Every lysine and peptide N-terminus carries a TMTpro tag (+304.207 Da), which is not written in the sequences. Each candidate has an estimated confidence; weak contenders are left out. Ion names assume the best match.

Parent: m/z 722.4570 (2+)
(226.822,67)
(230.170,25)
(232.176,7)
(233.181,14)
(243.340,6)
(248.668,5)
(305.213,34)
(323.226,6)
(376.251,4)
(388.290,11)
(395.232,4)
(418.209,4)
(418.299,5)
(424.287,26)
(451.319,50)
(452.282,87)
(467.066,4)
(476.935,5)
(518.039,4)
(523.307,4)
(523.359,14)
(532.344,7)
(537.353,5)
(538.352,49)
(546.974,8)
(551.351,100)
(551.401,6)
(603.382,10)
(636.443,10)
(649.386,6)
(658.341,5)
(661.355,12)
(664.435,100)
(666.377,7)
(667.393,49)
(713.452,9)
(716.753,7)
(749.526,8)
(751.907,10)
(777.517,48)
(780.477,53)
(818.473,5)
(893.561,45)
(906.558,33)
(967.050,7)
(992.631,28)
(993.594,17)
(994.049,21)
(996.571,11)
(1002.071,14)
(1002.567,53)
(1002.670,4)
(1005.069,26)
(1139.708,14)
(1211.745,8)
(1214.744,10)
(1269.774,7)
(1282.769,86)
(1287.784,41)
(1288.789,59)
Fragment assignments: y1 at 451.319, y2 at 538.352, y3 at 667.393, y4 at 780.477, y5 at 893.561, y6 at 992.631, b1 at 452.282, b2 at 551.351, b3 at 664.435, b4 at 777.517, b5 at 906.558, b6 at 993.594, y3-H2O at 649.386, a1 at 424.287, a2 at 523.359, a3 at 636.443, a4 at 749.526, prec-H2O²⁺ at 713.452, tag ion at 305.213
Hits: {"FVIIESK": "99%"}
Mods: only the fixed ones; Molecular formula: C56[13C]14H116N10[15N]4O17; Cleavages seen: 6 of 6; Protein: Putative N-acetylglucosaminyltransferase (Bd1672, Q6MMG0); Neutral mass: 1442.899 Da

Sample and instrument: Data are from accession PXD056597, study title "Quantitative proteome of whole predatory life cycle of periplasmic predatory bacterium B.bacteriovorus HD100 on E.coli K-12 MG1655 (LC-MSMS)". Species of origin: Bdellovibrio bacteriovorus HD100. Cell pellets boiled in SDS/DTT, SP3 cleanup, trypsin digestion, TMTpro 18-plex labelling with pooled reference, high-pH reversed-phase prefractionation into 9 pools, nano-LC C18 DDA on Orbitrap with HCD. Sample details: strain: HD100 and K-12 MG1655; material: cell pellet; genotype: wild type; medium: Ca/HEPES buffer. Digestion enzyme: trypsin. Source instrument: Orbitrap Fusion Lumos.